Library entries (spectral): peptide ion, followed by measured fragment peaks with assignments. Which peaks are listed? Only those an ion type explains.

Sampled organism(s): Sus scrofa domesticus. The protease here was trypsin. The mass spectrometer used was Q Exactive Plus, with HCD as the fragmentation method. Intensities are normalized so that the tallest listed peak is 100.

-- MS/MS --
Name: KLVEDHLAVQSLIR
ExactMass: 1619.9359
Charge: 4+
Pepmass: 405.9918
# Product m/z,Abund,assignment
488.318,100,y4
288.202,99,y2
722.380,59,b6
175.118,49,y1
453.754,48,b8 2+
401.286,38,y3
361.694,37,b6 2+
503.290,28,b9 2+
599.346,27,y5-NH3
418.237,24,b7 2+
101.071,22,immonium Q
906.497,22,b8
158.092,20,y1-NH3
Certainty: 0.99